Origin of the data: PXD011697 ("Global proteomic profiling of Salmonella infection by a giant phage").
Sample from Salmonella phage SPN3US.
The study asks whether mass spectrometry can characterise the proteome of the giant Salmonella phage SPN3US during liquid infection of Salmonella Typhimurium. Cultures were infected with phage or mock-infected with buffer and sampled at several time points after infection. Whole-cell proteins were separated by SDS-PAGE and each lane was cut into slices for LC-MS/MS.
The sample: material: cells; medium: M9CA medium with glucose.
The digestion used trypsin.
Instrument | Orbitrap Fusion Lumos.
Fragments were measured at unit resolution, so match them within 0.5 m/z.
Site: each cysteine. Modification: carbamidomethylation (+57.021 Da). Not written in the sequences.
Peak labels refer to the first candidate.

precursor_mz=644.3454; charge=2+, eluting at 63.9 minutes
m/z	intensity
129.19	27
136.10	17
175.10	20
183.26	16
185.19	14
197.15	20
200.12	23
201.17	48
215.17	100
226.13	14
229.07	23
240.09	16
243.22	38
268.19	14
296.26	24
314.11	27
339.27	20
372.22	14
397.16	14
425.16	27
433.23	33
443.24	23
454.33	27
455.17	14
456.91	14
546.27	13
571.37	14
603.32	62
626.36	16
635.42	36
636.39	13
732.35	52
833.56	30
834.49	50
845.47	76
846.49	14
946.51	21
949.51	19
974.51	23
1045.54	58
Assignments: 433.23 = y4, 546.27 = y5, 603.32 = y6, 732.35 = y7, 845.47 = y8, 974.51 = y9, 1045.54 = y10, 243.22 = b2, 314.11 = b3, 443.24 = b4, 129.19 = y1-H2O, 200.12 = y2-H2O, 226.13 = b2-NH3, 296.26 = b3-H2O, 425.16 = b4-H2O, 215.17 = a2, 635.42 = parent-H2O++, 846.49 = y8 13C
Shortlist: {"EIAELEGLSQAK": "99%"}
Chemical formula: C55H94N14O21; Calculated monoisotopic mass: 1286.6718 Da; Bond coverage: 7 of 11; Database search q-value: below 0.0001; Order not fixed by the main ion series: E1-I2, S9-K12